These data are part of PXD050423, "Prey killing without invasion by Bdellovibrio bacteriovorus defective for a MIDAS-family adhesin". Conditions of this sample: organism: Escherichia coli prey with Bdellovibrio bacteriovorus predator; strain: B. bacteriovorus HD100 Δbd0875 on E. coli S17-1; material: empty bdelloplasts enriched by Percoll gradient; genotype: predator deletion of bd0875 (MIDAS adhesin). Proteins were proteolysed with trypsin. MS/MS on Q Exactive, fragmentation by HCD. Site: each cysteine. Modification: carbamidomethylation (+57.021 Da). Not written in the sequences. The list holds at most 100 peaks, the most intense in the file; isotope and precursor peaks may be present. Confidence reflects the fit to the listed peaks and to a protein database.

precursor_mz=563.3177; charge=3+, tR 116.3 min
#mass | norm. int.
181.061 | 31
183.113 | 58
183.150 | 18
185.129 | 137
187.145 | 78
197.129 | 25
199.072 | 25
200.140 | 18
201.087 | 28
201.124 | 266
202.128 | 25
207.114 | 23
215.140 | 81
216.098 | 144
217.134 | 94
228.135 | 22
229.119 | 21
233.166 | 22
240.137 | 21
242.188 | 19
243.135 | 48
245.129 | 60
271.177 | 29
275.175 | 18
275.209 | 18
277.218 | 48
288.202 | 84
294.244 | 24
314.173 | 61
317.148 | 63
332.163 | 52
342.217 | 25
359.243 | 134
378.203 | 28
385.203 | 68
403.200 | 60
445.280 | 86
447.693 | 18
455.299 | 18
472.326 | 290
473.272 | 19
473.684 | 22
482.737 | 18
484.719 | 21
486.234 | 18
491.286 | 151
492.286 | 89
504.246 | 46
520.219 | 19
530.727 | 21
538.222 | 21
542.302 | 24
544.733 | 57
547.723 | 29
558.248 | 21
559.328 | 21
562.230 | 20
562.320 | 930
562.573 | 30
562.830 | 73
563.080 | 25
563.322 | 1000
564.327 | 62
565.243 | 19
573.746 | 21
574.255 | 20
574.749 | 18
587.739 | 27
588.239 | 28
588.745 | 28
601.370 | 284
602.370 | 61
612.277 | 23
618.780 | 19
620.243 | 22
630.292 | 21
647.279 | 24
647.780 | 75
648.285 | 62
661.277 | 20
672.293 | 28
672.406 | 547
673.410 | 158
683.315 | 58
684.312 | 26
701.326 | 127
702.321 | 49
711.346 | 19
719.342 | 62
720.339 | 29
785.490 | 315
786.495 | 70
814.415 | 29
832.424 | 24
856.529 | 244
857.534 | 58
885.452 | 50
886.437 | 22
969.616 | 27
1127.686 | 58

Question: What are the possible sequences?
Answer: SQTPFSALALAELAIR (99%)

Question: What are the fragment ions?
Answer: 185.129 is internal AL, 199.072 is b2-NH3, 201.087 is internal AE, 215.140 is internal EL-CO, 216.098 is b2, 217.134 is internal PF-CO, 243.135 is internal EL, 245.129 is internal PF, 271.177 is y2-NH3, 288.202 is y2, 314.173 is internal LAE, 317.148 is b3, 332.163 is internal PFS, 342.217 is y3-NH3, 359.243 is y3, 403.200 is internal PFSA, 455.299 is y4-NH3, 472.326 is y4, 563.322 is precursor^3, 601.370 is y5, 602.370 is y5+i, 630.292 is b6-H2O, 672.406 is y6, 673.410 is y6+i, 701.326 is b7-H2O, 719.342 is b7, 785.490 is y7, 786.495 is y7+i, 814.415 is b8-H2O, 832.424 is b8, 856.529 is y8, 857.534 is y8+i, 885.452 is b9-H2O, 886.437 is b9-NH3, 969.616 is y9, 1127.686 is y11

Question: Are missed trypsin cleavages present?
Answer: None present.

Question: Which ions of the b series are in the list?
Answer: b2, b3, b7 and b8.

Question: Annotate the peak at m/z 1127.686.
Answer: The peak at m/z 1127.686 belongs to y11, i.e. the last 11 residues (SALALAELAIR), charge 1+.

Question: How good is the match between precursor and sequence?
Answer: That is an error of +0.5 ppm, since the calculated m/z is 563.3174.